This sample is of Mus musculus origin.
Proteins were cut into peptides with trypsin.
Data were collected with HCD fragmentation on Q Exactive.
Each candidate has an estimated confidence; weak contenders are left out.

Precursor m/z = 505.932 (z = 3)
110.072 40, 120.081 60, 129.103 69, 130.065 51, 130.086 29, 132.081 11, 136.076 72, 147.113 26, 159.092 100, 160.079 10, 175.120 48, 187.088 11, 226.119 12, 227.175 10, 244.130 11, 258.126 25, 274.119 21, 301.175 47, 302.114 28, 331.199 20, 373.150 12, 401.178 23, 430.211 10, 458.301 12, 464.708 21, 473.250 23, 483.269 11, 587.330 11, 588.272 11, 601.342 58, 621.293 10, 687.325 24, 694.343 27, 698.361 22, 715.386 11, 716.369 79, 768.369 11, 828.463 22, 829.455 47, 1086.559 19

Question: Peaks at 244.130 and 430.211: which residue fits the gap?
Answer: Gap of 186.081 observed, consistent with residue mass 186.079 for tryptophan (W).

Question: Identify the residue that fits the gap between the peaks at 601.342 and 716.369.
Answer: The difference is 115.027, which corresponds to aspartate (D), residue mass 115.027.

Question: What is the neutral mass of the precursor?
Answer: 1514.774 Da, i.e. (m/z − 1.00728) × 3.

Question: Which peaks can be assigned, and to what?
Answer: 129.103 is y1-18, 130.086 is y1-17, 147.113 is y1, 159.092 is imm. W, 226.119 is b2-18, 244.130 is b2, 258.126 is int. WA, 274.119 is int. DW-28, 301.175 is y5^2+, 302.114 is int. DW, 331.199 is y3, 373.150 is int. DWA, 430.211 is b3, 601.342 is y5, 687.325 is b5, 694.343 is y11^2+, 698.361 is y6-18, 716.369 is y6, 829.455 is y7

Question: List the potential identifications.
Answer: {"KDWAWIDNRPSK": "99%"}